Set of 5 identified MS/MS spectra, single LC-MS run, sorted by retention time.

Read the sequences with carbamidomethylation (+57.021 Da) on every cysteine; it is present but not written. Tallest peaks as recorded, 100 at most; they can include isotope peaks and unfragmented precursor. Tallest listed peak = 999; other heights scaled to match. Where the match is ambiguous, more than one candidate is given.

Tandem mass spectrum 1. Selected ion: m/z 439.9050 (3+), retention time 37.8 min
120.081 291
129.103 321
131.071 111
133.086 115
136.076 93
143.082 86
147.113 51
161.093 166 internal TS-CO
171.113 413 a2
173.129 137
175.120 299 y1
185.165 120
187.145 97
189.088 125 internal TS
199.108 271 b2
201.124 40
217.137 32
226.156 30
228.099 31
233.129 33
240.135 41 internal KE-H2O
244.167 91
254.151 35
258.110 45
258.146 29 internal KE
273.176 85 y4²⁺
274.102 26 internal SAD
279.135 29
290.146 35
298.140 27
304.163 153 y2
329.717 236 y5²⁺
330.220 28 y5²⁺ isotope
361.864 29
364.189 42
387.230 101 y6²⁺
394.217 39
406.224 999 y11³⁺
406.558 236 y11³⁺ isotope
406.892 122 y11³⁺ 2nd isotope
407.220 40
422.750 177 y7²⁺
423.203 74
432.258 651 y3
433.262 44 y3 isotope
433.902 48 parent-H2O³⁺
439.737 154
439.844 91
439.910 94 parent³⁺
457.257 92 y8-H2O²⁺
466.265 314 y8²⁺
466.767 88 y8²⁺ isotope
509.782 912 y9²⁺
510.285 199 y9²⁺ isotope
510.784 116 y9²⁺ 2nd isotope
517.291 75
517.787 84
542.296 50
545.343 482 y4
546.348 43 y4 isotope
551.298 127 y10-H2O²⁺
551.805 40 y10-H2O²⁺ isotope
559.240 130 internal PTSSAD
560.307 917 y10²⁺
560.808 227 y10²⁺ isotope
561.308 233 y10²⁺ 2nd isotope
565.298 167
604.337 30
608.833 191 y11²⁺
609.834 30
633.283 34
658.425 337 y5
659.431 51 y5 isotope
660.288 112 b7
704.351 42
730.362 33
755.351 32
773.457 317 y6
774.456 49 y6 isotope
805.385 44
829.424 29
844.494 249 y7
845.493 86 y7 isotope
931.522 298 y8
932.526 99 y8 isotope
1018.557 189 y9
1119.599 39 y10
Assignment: TPTSSADLLKER, probability 99%
Elemental formula: C55H96N16O21 | Residues whose order the peaks leave open: none

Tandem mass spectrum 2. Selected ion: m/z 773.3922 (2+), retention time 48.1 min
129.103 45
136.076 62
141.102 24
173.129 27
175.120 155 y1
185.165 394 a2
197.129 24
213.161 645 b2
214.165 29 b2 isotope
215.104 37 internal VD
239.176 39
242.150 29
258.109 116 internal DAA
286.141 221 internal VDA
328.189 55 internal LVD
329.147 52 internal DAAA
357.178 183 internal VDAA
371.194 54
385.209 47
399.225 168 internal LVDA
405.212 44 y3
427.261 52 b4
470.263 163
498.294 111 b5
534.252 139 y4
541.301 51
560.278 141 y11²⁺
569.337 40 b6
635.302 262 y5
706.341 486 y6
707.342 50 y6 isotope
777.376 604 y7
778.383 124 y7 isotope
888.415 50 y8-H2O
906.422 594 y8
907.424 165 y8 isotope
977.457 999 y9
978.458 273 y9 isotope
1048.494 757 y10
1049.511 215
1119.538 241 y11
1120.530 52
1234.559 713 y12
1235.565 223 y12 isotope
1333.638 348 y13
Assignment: VLVDAAAEAATETER, probability 99%
Elemental formula: C64H108N18O26 | Residues whose order the peaks leave open: V1-L2, T13-E14

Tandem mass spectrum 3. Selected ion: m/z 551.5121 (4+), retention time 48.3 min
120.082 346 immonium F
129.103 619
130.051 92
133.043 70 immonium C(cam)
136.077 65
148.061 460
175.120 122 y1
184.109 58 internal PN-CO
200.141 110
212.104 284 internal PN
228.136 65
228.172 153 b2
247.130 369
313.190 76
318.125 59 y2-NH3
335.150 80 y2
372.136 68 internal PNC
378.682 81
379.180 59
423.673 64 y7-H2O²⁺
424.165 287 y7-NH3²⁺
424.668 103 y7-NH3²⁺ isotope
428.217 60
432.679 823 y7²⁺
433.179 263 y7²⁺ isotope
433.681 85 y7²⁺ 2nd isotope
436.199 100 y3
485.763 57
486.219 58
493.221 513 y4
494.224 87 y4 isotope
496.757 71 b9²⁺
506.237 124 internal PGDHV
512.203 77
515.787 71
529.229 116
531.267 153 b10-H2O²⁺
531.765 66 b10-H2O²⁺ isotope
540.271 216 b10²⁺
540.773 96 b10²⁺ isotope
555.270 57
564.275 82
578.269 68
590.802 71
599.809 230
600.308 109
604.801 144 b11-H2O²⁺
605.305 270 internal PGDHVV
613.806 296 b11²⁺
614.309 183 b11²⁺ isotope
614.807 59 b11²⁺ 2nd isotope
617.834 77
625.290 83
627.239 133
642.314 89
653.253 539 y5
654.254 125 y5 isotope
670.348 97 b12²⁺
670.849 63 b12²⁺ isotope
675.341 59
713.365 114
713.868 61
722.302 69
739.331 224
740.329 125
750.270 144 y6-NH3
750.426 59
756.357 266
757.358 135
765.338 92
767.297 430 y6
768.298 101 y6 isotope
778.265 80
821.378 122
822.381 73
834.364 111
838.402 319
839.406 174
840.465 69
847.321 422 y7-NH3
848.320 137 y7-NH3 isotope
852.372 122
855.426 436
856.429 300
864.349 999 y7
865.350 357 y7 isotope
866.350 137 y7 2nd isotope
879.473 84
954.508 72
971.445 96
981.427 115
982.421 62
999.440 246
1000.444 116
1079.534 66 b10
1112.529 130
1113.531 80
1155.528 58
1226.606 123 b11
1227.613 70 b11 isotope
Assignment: VKPGDHVVCSFIPNCGTCR, probability 98%
Elemental formula: C92H147N29O28S3 | Residues whose order the peaks leave open: V1-K2, P3-C9

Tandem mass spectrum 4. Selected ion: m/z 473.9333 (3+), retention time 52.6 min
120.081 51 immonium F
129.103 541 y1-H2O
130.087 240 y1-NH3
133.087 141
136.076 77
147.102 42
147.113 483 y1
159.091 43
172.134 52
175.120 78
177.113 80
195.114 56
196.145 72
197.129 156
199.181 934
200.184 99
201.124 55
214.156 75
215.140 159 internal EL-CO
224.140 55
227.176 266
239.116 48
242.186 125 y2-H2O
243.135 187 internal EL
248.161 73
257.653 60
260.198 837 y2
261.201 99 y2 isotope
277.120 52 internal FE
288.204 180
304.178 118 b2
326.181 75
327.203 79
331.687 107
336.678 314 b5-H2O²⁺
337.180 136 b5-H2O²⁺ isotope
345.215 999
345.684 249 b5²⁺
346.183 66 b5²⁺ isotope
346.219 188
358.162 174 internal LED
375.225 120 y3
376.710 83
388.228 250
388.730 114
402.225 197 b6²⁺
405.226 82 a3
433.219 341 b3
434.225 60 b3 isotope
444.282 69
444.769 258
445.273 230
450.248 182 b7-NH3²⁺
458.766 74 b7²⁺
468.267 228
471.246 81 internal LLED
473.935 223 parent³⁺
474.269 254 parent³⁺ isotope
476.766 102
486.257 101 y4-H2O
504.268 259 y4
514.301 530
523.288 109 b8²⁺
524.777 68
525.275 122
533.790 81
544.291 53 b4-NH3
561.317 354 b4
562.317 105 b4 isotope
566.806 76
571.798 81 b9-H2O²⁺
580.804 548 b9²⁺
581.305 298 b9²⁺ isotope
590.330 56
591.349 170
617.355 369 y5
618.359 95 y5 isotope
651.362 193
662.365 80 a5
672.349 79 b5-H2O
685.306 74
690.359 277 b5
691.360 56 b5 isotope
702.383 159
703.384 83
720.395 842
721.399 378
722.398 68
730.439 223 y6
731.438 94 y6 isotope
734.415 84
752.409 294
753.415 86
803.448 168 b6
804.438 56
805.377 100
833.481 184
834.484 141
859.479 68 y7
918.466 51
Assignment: RFEKELLEDLK, probability 99%
Elemental formula: C64H106N16O20 | Residues whose order the peaks leave open: R1-F2
Probable second peptide in the scan: IIEFVPTK [z=2] - 227.18 [b2], 248.16 [y2], 345.22 [y3], 444.28 [y4], 591.35 [y5], 720.40 [y6], 833.48 [y7]

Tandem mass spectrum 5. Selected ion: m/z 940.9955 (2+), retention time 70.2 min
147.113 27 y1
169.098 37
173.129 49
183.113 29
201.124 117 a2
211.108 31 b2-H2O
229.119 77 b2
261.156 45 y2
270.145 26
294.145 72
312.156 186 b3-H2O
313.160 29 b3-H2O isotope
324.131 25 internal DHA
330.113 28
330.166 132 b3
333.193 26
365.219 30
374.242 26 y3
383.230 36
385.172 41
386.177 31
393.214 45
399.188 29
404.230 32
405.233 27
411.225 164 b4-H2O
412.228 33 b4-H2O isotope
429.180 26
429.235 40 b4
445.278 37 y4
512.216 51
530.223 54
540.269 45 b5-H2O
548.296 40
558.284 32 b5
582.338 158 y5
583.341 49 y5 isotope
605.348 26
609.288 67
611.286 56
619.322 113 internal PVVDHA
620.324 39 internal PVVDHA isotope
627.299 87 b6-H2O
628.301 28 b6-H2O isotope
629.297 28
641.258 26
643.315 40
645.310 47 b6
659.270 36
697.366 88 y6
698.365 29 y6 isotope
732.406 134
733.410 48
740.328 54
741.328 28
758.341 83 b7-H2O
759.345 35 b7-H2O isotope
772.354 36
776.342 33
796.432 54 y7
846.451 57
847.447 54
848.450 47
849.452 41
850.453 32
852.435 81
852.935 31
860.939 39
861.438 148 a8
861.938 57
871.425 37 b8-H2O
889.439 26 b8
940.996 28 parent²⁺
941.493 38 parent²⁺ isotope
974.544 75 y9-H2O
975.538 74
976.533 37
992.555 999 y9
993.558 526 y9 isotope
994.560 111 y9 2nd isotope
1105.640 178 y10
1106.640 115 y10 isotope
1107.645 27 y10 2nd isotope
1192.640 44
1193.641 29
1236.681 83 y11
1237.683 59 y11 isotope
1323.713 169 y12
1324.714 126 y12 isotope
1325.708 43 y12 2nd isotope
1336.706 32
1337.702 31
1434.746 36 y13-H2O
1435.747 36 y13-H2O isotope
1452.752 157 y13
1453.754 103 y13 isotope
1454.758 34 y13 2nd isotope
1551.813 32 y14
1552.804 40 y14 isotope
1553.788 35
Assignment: EVTVESMIPVVDHAINK, probability 99%
Elemental formula: C82H137N21O27S | Residues whose order the peaks leave open: E1-V2, P9-V10

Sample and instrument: The digesting enzyme was trypsin. Peptides were fragmented with HCD and the spectra were recorded on Q Exactive.